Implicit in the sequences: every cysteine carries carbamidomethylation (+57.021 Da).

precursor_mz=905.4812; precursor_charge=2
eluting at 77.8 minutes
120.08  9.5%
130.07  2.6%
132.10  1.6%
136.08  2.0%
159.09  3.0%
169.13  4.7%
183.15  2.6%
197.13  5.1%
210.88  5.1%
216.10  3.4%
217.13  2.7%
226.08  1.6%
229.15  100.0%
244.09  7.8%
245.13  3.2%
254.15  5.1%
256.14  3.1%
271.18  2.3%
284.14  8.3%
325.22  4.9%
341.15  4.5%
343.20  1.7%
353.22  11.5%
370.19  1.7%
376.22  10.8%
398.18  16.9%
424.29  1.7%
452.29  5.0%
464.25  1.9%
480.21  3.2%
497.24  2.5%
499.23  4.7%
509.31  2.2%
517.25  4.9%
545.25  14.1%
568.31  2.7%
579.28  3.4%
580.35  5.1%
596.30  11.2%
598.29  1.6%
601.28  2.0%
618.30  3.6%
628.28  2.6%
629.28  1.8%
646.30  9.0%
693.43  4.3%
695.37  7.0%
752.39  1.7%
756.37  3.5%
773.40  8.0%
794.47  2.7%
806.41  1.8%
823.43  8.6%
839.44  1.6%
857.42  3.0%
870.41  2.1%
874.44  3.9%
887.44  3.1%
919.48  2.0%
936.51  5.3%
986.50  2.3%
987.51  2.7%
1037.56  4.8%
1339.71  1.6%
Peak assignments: 132.10 y1 +L; 229.15 y2 +P; 376.22 y3 +F; 773.40 y6 +PWN; 874.44 y7 +T; 244.09 b2 +NE; 341.15 b3 +P; 497.24 b5 +VG; 596.30 b6 +V; 695.37 b7 +V; 752.39 b8 +G; 823.43 b9 +A; 936.51 b10 +I; 1037.56 b11 +T; 756.37 y6-NH3; 857.42 y7-NH3; 226.08 b2-H2O; 480.21 b5-NH3; 579.28 b6-NH3; 806.41 b9-NH3; 919.48 b10-NH3; 216.10 a2; 568.31 a6; 169.13 int. PV-CO; 197.13 int. PV; 217.13 int. FP-CO; 245.13 int. FP; 254.15 int. PVG; 256.14 int. PW-CO; 284.14 int. PW; 343.20 int. GAIT; 353.22 int. PVGV; 398.18 int. PWN; 452.29 int. PVGVV; 499.23 int. TPWN; 509.31 int. PVGVVG; 545.25 int. PWNF; 120.08 F immonium; 159.09 W immonium
Candidate: NEPVGVVGAITPWNFPL
Confidence: very high, 99%
Mods: none
Calculated monoisotopic mass: 1808.9461 Da
Explained intensity: 80%
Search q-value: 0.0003
Termini: one end was not made by the enzyme
Order taken from the database: N1-E2, V4-G5, P12-N14

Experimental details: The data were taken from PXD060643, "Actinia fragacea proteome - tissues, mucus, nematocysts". Taxonomy: Actinia fragacea. The sample: extract: SDT buffer protein extract, trypsin digest. Digest: trypsin. These are HCD spectra acquired on Q Exactive HF.